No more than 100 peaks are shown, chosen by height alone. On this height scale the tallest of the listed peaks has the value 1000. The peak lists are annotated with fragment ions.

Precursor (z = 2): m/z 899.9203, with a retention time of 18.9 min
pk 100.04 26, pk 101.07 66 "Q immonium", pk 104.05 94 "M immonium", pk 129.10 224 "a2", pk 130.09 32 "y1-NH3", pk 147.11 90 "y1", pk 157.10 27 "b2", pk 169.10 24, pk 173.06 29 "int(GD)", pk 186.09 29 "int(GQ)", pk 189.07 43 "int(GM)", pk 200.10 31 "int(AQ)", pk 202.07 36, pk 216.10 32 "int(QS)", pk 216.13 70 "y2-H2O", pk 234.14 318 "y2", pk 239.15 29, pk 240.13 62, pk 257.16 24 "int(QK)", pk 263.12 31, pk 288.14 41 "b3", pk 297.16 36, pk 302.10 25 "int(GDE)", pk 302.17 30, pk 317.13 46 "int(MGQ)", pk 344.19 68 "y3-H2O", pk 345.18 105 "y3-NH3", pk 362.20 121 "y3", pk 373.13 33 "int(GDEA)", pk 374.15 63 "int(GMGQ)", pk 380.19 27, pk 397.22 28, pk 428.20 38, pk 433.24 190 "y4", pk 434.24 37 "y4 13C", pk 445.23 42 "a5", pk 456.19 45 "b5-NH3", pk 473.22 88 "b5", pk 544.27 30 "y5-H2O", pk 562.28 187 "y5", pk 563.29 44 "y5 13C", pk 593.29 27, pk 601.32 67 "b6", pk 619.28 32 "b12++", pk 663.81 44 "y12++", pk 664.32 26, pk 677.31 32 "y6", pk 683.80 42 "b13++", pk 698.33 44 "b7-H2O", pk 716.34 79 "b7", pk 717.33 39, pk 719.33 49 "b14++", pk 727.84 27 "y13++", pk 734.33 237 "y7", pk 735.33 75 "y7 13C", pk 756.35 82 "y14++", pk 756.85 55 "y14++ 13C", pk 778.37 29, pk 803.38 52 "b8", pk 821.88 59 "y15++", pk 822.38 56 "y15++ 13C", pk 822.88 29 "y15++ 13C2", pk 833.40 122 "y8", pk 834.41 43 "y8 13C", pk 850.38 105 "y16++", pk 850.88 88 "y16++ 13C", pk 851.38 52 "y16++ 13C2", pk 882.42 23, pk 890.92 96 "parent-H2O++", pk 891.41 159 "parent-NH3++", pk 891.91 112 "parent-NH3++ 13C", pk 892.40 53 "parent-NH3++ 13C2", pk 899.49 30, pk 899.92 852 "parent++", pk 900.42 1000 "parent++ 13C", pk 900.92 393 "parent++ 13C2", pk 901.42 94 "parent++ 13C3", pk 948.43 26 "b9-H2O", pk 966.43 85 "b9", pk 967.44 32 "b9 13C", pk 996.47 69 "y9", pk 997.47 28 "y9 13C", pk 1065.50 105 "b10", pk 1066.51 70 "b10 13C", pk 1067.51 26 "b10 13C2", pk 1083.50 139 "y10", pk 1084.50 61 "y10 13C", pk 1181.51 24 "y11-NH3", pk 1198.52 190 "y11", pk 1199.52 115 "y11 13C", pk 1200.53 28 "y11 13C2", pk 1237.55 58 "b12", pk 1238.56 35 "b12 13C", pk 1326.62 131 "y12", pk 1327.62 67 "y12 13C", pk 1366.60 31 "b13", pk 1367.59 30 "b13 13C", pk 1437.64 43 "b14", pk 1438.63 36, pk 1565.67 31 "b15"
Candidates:
  VGMGQKDSYVGDEAQSK (high, 99%)
Modifications: none
Theoretical neutral mass: 1797.8203 Da
Precursor mass error: +3.2 ppm
Cleavages seen: 16 of 16
Neutral mass: 1797.826 Da

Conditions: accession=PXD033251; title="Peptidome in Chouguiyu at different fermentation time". Material from Siniperca chuatsi was analysed. The sample: material: fermented fish (Chouguiyu); treatment: spontaneous fermentation; time: 8 days fermentation; extract: peptide extract (0.01 M HCl, ethanol deproteinised). Digestion protocol: none (no protease). Acquisition: HCD on Q Exactive HF.